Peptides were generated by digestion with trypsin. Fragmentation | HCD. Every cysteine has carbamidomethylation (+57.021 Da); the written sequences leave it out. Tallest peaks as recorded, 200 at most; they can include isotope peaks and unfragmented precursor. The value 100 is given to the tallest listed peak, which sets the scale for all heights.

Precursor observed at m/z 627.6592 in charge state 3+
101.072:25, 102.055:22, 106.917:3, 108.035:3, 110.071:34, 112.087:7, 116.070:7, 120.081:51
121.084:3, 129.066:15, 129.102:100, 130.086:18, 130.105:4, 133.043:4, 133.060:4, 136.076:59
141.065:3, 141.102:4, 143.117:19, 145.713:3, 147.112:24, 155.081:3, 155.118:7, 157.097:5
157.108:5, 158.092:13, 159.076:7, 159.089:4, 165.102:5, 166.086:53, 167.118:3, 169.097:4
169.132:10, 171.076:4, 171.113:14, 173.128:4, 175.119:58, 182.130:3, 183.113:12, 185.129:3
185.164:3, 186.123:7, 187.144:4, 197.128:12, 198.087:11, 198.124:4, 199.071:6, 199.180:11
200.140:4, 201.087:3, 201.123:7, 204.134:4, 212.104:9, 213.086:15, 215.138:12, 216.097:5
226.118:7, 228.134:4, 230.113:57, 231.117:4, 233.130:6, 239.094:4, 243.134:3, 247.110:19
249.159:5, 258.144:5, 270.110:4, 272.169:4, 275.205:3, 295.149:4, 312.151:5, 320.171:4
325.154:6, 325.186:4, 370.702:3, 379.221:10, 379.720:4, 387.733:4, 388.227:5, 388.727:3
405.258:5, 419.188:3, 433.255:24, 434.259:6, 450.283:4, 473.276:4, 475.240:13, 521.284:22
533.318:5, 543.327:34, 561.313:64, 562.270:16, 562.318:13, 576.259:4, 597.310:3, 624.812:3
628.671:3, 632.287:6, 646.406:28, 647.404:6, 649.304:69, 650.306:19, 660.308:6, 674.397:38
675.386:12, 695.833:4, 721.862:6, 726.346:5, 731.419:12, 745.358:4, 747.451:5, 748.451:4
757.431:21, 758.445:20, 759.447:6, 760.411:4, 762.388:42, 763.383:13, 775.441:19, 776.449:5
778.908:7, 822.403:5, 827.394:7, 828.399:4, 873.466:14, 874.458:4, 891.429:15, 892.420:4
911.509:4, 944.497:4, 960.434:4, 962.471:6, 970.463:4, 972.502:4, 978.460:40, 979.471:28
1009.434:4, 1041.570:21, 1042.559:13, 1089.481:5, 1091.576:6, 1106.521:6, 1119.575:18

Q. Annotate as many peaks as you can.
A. 175.119 -> y(1) +R | 475.240 -> y(3) +YH | 562.270 -> y(4) +S | 649.304 -> y(5) +S | 325.154 -> y(5)^2 | 762.388 -> y(6) +L | 891.429 -> y(7) +E | 978.460 -> y(8) +S | 1106.521 -> y(9) +Q | 320.171 -> b(2) +RY | 433.255 -> b(3) +L | 561.313 -> b(4) +Q | 674.397 -> b(5) +L | 775.441 -> b(6) +T | 388.227 -> b(6)^2 | 1119.575 -> b(9) +QSE | 157.108 -> y(1)-H2O | 158.092 -> y(1)-NH3 | 295.149 -> y(2)-NH3 | 745.358 -> y(6)-NH3 | 757.431 -> b(6)-H2O | 379.221 -> b(6)-H2O^2 | 405.258 -> a(3) | 533.318 -> a(4) | 646.406 -> a(5) | 747.451 -> a(6) | 1091.576 -> a(9) | 101.072 -> imm. Q | 102.055 -> imm. E | 110.071 -> imm. H | 112.087 -> imm. R-NH3 | 136.076 -> imm. Y | 379.720 -> b(6)-H2O^2 13C | 388.727 -> b(6)^2 13C | 434.259 -> b(3) 13C | 562.318 -> b(4) 13C | 647.404 -> a(5) 13C | 650.306 -> y(5) 13C | 748.451 -> a(6) 13C | 776.449 -> b(6) 13C | 979.471 -> y(8) 13C

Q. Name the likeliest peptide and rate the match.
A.
#1 RYLQLTQSELSSYHR (0.99)

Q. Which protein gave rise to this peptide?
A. Tetratricopeptide repeat protein 9C (TTC9C, Q8N5M4), residues 146 to 160.

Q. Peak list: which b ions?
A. b2, b3, b4, b5, b6 and b9.